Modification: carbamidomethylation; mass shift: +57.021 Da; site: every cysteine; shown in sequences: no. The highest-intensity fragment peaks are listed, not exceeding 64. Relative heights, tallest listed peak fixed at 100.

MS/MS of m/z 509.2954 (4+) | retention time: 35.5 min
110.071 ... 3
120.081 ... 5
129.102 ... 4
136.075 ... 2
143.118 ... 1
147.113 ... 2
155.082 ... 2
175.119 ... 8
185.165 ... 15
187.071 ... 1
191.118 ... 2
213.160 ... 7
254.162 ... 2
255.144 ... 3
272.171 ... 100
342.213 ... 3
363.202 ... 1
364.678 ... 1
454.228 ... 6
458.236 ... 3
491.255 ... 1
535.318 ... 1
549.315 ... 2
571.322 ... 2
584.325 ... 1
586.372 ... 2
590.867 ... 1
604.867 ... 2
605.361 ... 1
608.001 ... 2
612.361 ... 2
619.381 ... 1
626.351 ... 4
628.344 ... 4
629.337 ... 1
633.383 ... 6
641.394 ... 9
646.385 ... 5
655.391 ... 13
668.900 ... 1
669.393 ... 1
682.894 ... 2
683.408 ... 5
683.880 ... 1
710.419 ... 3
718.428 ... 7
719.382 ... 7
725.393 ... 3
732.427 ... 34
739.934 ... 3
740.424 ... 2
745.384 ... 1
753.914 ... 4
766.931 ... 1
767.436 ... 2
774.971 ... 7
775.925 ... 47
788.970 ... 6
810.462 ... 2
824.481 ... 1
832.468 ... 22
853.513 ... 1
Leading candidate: VLLAGRTPRPFTPGLADPR [near certain, 99%]
Calculated mass: 2033.1534 Da
Error: -0.5 ppm
Intensity explained: 56%
Observed mass: 2033.152 Da
Order not fixed by the main ion series: V1-L2, L3-F11
Fragment annotation: [(272.17, "y2"), (732.43, "b14++"), (185.17, "a2"), (655.39, "b12++"), (175.12, "y1"), (213.16, "b2"), (788.97, "b15++"), (454.23, "internal PGLAD"), (646.39, "b12-H2O++"), (120.08, "immonium F"), (628.34, "y6"), (458.24, "y4"), (255.14, "y2-NH3"), (725.39, "y7"), (155.08, "internal PG"), (604.87, "b11++"), (254.16, "y2-H2O"), (571.32, "y5"), (363.20, "y7++"), (824.48, "b16++"), (187.07, "internal AD")]

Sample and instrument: Experimental condition: run type: standard. The technique used to fragment the peptides was HCD. Source: synthetic peptides.